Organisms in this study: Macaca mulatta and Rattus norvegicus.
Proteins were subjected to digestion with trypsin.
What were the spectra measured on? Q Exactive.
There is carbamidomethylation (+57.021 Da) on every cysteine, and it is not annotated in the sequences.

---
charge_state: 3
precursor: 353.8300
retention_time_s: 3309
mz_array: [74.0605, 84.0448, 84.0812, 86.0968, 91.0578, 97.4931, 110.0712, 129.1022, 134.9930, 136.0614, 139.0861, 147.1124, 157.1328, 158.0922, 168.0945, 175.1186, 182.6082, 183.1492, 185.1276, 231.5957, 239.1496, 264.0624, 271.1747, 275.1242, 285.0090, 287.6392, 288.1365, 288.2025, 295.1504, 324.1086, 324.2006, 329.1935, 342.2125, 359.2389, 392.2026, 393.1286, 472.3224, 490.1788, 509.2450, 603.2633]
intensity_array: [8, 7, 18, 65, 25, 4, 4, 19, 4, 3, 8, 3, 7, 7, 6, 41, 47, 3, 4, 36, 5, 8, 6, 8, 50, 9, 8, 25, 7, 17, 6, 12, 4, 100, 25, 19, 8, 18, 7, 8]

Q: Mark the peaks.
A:
mz,ion
175.12,y1 +R
288.20,y2 +I
359.24,y3 +A
472.32,y4 +L
324.11,b2 +S[Phospho]R
158.09,y1-NH3
271.17,y2-NH3
342.21,y3-NH3
393.13,b3-H3PO4
490.18,b4-H3PO4
603.26,b5-H3PO4
157.13,int. LA-CO
185.13,int. LA
86.10,imm(L/I)

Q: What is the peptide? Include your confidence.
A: S[Phospho]RS[Phospho]PLAIR (high)

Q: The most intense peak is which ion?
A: Peak m/z 359.2389 -> y3: the last 3 residues (AIR), charge 1+.